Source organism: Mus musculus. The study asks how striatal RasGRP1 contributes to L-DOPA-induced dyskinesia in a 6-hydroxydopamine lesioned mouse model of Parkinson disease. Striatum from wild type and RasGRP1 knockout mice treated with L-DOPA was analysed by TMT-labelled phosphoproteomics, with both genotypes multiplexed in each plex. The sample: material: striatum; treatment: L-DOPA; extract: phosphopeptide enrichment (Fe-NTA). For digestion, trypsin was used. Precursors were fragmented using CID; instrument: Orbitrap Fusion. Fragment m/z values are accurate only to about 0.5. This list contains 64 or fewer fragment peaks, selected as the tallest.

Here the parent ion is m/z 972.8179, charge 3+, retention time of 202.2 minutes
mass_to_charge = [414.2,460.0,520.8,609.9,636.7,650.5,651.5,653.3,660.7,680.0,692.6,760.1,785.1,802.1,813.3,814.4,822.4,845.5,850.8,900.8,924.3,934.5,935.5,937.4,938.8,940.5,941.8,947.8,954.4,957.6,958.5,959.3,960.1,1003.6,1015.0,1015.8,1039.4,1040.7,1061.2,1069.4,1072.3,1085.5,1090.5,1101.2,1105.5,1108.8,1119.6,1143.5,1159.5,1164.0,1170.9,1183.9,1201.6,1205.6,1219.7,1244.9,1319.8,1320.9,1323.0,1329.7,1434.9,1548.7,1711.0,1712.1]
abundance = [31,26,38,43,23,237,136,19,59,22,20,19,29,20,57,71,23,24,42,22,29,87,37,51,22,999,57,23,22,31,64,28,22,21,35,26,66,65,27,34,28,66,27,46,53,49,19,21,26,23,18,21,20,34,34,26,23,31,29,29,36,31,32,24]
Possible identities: {"(tmt)-STLINSLFLTDLYS(ph)PEYPGPSHR": "almost certain, 99%"}
Calculated monoisotopic mass: 2915.4309 Da
Precursor error: +0.3 ppm
Share of listed intensity explained: 48%
Backbone bonds with an ion: 9 of 22
Protein's organism: Mus musculus
Observed mass: 2915.432 Da
Residues whose order the peaks leave open: S1-S6, L9-T10, L12-Y13, P15-E16, P18-R23
Peak annotations:
| m/z | ion |
|---|---|
| 940.5 | p-H3PO4(3+) |
| 650.5 | y6 |
| 1039.4 | y9 |
| 958.5 | b7 |
| 813.3 | y7 |
| 1105.5 | b8 |
| 1434.9 | b11 |
| 1711.0 | b13 |
| 924.3 | y8-H2O |
| 845.5 | b6 |
| 1712.1 | b13 iso1 |
| 1319.8 | b10 |
| 1003.6 | b16-H3PO4(2+) |